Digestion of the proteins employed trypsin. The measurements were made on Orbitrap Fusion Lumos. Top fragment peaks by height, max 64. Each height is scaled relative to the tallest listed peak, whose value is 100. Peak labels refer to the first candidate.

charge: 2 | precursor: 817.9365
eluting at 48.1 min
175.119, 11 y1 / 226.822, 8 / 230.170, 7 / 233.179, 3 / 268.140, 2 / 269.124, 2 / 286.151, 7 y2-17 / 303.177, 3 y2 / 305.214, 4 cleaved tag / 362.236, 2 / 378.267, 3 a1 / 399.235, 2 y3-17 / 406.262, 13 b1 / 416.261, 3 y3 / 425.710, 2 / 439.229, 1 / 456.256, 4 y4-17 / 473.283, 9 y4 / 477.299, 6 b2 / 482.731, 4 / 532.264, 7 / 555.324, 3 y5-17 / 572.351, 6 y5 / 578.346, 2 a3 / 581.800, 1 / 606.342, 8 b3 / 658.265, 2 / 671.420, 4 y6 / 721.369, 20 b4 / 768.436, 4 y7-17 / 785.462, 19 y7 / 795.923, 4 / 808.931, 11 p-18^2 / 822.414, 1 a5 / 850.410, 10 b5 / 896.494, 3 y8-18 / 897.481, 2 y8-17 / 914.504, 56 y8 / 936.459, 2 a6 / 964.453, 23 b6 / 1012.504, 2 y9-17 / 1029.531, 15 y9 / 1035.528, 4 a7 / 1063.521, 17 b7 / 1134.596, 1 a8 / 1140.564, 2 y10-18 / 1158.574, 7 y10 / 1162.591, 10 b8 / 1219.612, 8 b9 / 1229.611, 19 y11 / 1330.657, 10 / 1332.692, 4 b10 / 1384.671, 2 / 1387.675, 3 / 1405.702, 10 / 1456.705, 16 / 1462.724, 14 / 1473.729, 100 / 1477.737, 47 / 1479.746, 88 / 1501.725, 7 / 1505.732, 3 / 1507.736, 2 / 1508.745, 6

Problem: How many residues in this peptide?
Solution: A total of 12 residues.

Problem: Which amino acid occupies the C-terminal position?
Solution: R, arginine.

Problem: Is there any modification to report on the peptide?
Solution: Yes. What should be reported: a TMTpro tag on the N-terminus.

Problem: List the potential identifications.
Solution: {"(+304.21)-TAEDENVVGLQR": 0.99}

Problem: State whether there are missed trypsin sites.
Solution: None present.

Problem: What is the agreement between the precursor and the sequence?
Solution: Compared with the calculated m/z (817.9371), the error amounts to -0.7 ppm.